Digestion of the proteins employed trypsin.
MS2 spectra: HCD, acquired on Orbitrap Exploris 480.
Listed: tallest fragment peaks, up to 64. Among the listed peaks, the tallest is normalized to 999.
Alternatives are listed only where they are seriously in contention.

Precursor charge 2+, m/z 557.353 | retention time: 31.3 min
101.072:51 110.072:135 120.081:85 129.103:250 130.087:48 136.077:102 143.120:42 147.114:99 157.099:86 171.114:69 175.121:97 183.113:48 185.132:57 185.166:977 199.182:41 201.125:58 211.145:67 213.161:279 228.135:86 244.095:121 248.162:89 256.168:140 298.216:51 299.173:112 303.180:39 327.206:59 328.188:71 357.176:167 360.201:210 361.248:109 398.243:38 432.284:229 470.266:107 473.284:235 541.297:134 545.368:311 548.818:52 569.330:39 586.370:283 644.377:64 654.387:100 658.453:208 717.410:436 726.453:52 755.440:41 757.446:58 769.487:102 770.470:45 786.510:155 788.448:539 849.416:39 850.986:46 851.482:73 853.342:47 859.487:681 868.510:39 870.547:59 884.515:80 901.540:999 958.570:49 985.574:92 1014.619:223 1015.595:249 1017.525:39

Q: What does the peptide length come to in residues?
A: Residues: 10.

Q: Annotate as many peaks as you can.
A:
| m/z | ion |
|---|---|
| 147.114 | y1 +K |
| 248.162 | y2 +T |
| 361.248 | y3 +L |
| 432.284 | y4 +A |
| 545.368 | y5 +L |
| 658.453 | y6 +I |
| 786.510 | y7 +Q |
| 901.540 | y8 +D |
| 1014.619 | y9 +L |
| 213.161 | b2 +VL |
| 328.188 | b3 +D |
| 569.330 | b5 +QI |
| 129.103 | y1-18 |
| 130.087 | y1-17 |
| 769.487 | y7-17 |
| 884.515 | y8-17 |
| 185.166 | a2 |
| 244.095 | int DQ |
| 298.216 | int ILA |
| 357.176 | int LDQ |
| 470.266 | int LDQI |
| 101.072 | immonium Q |

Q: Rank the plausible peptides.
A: VLDQILALTK
Match confidence: 99%
Probable second peptide in the scan: VGVAAMLLGAGR [z=2] - b2 157.099, y1 175.121, b3 256.168, y3 303.180, b4 327.206, y4 360.201, b5 398.243, y5 473.284, y6 586.370, y7 717.410, y8 788.448, y9 859.487